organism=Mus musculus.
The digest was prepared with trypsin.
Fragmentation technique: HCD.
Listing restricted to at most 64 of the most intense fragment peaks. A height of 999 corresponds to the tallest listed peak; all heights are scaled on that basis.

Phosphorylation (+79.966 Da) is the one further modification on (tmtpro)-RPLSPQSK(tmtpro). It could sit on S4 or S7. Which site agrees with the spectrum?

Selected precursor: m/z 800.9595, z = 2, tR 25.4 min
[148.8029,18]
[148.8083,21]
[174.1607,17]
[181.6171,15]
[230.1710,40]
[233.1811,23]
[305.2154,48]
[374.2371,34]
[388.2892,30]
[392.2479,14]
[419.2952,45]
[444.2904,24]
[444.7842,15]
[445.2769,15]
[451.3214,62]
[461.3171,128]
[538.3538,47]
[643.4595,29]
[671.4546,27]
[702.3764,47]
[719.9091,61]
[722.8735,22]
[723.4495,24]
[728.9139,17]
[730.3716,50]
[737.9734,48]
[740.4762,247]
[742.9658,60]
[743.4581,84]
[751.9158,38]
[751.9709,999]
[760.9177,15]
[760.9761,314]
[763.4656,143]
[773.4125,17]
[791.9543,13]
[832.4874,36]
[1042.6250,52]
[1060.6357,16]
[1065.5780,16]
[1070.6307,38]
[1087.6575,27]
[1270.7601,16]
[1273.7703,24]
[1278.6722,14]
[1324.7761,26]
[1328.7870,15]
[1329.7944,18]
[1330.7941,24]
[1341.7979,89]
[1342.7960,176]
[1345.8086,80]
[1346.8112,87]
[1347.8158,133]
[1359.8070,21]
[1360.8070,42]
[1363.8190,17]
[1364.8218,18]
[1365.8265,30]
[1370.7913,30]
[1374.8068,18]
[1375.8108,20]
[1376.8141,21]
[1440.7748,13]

The fragment evidence, y2 at 538.3538 and y4 at 763.4656, agrees with S4 but not with S7. site: S4 | peptide: (tmtpro)-RPLS(ph)PQSK(tmtpro).

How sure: firm, 99%
Assigned peaks:
- 305.2154: tag ion
- 451.3214: y1
- 461.3171: b1
- 538.3538: y2
- 643.4595: a3
- 671.4546: b3
- 740.4762: b4-H3PO4
- 751.9709: parent-H3PO4(2+)
- 763.4656: y4
- 791.9543: parent-H2O(2+)
- 832.4874: y5-H3PO4
- 1042.6250: y7-H3PO4